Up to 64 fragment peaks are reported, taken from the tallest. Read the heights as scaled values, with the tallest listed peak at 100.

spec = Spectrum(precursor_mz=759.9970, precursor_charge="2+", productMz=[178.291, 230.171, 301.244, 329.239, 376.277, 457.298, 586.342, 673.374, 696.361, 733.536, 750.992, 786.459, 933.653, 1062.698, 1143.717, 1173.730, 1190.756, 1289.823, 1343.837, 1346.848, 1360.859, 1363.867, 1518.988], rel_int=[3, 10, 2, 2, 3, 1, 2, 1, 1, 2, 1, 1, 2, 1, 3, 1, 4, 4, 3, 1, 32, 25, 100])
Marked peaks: 376.277: y1 +K[TMT6plex]; 733.536: y2 +K[TMT6plex]; 933.653: y4 +SL; 1062.698: y5 +E; 1190.756: y6 +Q; 329.239: b1 +[TMT6plex]-V; 457.298: b2 +Q; 586.342: b3 +E; 673.374: b4 +S; 786.459: b5 +L; 1143.717: b6 +K[TMT6plex]; 1173.730: y6-NH3; 301.244: a1; 750.992: p-H2O 2+; 1518.988: p; 230.171: whole tag
Matches: {"[TMT6plex]-VQESLK[TMT6plex]K[TMT6plex]": "90%"}
PTMs: a TMT 6/10/11-plex tag on the N-terminus, a TMT 6/10/11-plex tag on K6 and a TMT 6/10/11-plex tag on K7
Explained intensity: 67%
Bonds covered: 6 of 6
Observed mass: 1517.979 Da
Residues whose order the peaks leave open: none

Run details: Sample source (organism): Mus musculus. Experimental condition: strain: C57BL/6J background; material: liver; tmt channels: wild type and ob/ob mouse livers. Proteolytic enzyme: trypsin. Data acquired on Orbitrap Fusion Lumos. Fragment peaks have been charge-reduced to 1+ wherever their charge could be determined.